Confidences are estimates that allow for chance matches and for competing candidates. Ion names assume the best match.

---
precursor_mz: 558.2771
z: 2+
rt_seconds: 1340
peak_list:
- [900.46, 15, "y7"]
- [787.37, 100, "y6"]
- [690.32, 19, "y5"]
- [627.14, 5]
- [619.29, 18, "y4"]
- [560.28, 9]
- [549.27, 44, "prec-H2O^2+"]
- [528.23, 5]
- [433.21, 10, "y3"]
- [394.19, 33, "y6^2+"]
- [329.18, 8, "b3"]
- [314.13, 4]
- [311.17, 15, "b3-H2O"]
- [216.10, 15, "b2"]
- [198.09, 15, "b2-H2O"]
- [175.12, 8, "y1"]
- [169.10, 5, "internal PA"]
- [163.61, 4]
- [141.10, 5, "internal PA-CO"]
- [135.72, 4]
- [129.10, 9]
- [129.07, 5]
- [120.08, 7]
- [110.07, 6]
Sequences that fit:
1. QSLPAWEER, probability 99%
Formula: C49H74N14O16; Calculated mass: 1114.5407 Da; Precursor error: -1.0 ppm; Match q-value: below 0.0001; Measured neutral mass: 1114.540 Da

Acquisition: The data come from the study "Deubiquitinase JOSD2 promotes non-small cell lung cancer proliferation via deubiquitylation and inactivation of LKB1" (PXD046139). The sample was prepared from Homo sapiens. Sample conditions: material: cell lysate affinity pull-down. Protease for the digest: trypsin. The measurements used Q Exactive Plus as the mass spectrometer and HCD for fragmentation.